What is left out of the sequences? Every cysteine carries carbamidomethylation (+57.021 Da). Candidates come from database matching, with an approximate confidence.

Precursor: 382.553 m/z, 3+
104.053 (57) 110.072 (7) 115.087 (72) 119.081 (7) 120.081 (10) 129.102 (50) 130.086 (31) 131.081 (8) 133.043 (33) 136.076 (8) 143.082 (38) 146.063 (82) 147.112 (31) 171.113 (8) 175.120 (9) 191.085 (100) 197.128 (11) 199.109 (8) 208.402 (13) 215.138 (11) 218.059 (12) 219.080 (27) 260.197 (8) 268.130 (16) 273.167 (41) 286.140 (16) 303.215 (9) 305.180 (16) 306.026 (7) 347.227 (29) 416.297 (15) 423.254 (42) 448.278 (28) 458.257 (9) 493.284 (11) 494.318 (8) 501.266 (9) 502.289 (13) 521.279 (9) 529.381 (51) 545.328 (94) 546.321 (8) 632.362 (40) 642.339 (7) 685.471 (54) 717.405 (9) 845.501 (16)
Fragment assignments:
y1 +K 147.11
y2 +R 303.22
y3 +L 416.30
y4 +L 529.38
y6 +GV 685.47
y7 +C 845.50
y7++ 423.25
y9++ +GT 502.29
b2 +AA 143.08
y1-H2O 129.10
y1-NH3 130.09
y9-H2O++ 493.28
a2 115.09
imm C(cam) 133.04
Best match: AAGTCGVLLRK 0.99
Molecular formula: C48H88N16O14S; Share of listed intensity explained: 39%; Bond coverage: 7 of 10; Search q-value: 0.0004; From protein: Large ribosomal subunit protein uL2m (MRPL2, Q5T653); Protein positions: 209-219; Species: Homo sapiens
Probably co-isolated: MSPTSLK, 2+, precursor 382.20. Ions: b2 219.08, y2 260.20, y3 347.23, y4 448.28, y5 545.33, y6 632.36

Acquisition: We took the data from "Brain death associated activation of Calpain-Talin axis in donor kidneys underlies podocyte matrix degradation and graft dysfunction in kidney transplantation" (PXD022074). The sample analysed here came from Homo sapiens. Proteins were subjected to digestion with trypsin. The instrument was Q Exactive HF.